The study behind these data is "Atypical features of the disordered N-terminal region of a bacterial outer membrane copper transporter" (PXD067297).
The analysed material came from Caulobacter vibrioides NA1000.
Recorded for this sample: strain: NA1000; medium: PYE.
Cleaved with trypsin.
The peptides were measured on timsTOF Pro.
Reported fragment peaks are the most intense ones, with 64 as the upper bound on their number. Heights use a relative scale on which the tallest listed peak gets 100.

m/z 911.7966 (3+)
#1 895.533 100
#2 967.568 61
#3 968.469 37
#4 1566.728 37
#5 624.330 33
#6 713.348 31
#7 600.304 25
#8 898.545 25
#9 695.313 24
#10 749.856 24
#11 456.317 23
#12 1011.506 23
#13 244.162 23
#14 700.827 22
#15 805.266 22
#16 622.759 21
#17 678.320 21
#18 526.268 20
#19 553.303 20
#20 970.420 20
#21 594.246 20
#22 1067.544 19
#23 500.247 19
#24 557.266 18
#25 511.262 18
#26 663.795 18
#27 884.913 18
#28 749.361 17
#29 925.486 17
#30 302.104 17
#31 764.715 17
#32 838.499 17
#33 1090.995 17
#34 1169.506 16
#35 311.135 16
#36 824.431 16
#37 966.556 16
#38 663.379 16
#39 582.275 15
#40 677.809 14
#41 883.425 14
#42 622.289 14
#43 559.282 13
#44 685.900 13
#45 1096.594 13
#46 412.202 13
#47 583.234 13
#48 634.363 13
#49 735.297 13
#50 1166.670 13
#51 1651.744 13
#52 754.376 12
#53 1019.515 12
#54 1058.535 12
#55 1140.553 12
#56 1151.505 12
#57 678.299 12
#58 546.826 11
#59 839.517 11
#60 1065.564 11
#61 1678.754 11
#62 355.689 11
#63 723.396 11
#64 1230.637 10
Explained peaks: y(2) (244.16), y(4) (456.32), b(6) (600.30), y(8) (838.50), b(8) (883.43), y(9) (895.53), y(10) (966.56), b(10) (1011.51), y(22)-H2O 2+ (1058.54), y(22) 2+ (1067.54)
Candidate peptides:
#1 VNGLDTPWGADDLAAAAEAGPDAVLVPK 0.90
Modified residues: none | Backbone bonds with an ion: 8 of 27 | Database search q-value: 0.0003 | Organism: Caulobacter vibrioides | Measured neutral mass: 2732.368 Da | Order not shown by the fragments: V1-T6, P7-W8, G9-A10, D11-E18, P21-V24, L25-V26, P27-K28